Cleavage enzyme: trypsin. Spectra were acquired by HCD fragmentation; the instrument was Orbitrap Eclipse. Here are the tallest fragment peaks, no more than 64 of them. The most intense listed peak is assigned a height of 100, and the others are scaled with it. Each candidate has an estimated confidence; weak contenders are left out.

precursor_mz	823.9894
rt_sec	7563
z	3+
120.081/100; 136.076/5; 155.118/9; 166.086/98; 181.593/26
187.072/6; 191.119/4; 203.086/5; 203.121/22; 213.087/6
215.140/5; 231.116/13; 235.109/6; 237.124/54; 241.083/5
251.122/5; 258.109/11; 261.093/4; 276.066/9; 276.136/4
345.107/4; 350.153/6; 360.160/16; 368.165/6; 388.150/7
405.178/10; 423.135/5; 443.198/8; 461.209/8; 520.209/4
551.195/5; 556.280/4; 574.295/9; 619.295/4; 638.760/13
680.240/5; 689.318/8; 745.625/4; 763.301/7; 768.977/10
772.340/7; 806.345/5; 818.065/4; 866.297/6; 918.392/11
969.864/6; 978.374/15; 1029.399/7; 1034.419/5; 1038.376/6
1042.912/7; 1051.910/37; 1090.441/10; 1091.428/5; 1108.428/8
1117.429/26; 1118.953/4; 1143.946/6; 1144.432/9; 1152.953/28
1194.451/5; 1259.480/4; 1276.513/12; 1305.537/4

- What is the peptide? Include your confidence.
  VMETLDNDGDGEC[Carbamidomethyl]DFQEFMAF
Confidence: 99%

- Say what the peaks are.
  imm(F) (120.081) | y1 (166.086) | internal-GE (187.072) | internal-MA (203.086) | a2 (203.121) | internal-TL (215.140) | b2 (231.116) | y2 (237.124) | internal-QE (258.109) | internal-ME (261.093) | internal-C[Carbamidomethyl]D (276.066) | internal-FQ (276.136) | internal-DND (345.107) | y3-H2O (350.153) | b3 (360.160) | y3 (368.165) | internal-FQE (405.178) | internal-C[Carbamidomethyl]DF (423.135) | b4-H2O (443.198) | b4 (461.209) | internal-DFQE (520.209) | internal-C[Carbamidomethyl]DFQ (551.195) | b5-H2O (556.280) | b5 (574.295) | b6 (689.318) | y6 (772.340) | b8 (918.392) | y8 (1034.419) | b10 (1090.441) | y9 (1194.451) | b12-NH3 (1259.480) | b12 (1276.513)

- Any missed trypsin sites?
  It has none.

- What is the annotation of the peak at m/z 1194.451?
  The peak at m/z 1194.451 comes from y9, that is, the last 9 residues (CDFQEFMAF), charge 1+.